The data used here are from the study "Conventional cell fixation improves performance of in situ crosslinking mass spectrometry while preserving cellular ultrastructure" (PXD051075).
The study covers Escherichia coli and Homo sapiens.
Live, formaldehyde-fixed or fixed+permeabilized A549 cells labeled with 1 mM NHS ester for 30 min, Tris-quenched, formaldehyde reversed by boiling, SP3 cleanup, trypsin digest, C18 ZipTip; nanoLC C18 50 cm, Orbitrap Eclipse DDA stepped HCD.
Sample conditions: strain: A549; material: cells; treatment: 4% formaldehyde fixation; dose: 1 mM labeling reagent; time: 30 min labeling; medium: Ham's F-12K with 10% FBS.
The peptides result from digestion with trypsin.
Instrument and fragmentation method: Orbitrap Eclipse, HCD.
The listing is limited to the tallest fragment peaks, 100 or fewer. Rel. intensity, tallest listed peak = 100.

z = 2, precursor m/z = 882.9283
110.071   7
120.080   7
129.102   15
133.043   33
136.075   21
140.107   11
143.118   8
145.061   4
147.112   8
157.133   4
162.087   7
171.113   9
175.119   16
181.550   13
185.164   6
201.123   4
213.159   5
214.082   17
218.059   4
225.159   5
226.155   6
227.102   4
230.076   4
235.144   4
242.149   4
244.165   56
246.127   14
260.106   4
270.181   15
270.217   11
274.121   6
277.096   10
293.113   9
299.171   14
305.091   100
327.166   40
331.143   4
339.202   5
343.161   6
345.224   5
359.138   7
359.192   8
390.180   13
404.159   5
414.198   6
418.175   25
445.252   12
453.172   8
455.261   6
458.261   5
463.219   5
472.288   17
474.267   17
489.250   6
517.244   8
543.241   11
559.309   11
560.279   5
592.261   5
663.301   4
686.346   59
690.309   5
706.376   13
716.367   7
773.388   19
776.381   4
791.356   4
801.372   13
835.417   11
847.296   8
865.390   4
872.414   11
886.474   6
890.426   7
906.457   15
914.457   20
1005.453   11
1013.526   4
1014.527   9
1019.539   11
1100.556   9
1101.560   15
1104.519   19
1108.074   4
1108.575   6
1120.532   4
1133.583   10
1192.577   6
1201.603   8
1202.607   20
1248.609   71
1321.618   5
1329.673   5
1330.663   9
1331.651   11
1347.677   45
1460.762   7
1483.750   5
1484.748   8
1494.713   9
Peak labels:
y1 +K: 147.112
y2 +P: 244.165
y3 +D: 359.192
y4 +V: 458.261
y5 +T: 559.309
y6 +F: 706.376
y7 +E: 835.417
y8 +A: 906.457
y9 +L: 1019.539
y10 +N: 1133.583
y11 +N[Deamidated]: 1248.609
y12 +V: 1347.677
y13 +I: 1460.762
b2 +SG: 145.061
b3 +C[Carbamidomethyl]: 305.091
b4 +I: 418.175
b5 +V: 517.244
y1-18: 129.102
y2-18: 226.155
y12-18: 1329.673
y12-17: 1330.663
a3: 277.096
a4: 390.180
a5: 489.250
int(NLA): 299.171
int(GC[Carbamidomethyl]I): 331.143
int(N[Deamidated]NL): 343.161
int(N[Deamidated]NLA): 414.198
int(FTVD): 463.219
imm(F): 120.080
imm(C(cam)): 133.043
Leading candidate: SGC[Carbamidomethyl]IVN[Deamidated]NLAEFTVDPK (strong)
Chemical formula: C76H121N19O27S
Mass error: +1.2 ppm
Explained intensity: 45%
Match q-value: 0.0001
From protein: Filamin-B (FLNB, O75369)
Position in protein: 658-673
Neutral mass: 1763.842 Da
Order not shown by the fragments: S1-G2